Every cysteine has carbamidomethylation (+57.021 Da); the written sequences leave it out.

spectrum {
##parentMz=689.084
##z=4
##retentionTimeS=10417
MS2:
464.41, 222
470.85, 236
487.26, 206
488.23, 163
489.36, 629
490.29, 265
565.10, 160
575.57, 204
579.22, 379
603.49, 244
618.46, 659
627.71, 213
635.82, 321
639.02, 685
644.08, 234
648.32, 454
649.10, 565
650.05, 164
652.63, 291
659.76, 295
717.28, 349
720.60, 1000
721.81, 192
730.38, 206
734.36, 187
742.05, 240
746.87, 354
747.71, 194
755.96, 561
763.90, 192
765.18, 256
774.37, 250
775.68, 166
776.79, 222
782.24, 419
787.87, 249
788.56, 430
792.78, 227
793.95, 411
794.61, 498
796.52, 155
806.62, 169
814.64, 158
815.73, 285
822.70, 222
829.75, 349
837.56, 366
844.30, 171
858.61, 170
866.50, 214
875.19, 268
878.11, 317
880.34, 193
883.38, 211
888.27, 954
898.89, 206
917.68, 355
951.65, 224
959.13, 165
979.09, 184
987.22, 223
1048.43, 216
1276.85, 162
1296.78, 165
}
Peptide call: STVSLTCMVTSFYPDYIAVEWQR
Est. probability: 0.99
Modifications: only the fixed ones
Monoisotopic mass: 2752.2877 Da
Intensity explained: 37%
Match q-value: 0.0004
Taxon: Bos taurus
Neutral mass: 2752.307 Da
Order not fixed by the main ion series: S1-M8, D15-I17, W21-R23
Matched peaks:
489.36 → y3
490.29 → y3 iso1
575.57 → b11-H2O++
618.46 → y4
639.02 → y10++
649.10 → b12-H2O++
717.28 → y5
720.60 → y11++
787.87 → b14++
788.56 → y6
793.95 → y12++
837.56 → y13++
880.34 → b8
888.27 → y14++
1276.85 → y10

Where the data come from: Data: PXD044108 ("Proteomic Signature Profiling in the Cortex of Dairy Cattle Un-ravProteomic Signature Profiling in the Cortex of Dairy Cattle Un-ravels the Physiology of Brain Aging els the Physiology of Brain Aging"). Biological source: Bos taurus. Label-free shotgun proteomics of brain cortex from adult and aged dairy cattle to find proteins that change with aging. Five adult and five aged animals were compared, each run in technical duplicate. Protease used: trypsin. Instrument used: LTQ Orbitrap. Fragmentation used: CID. Low-resolution MS/MS; allow 0.5 m/z on fragment masses.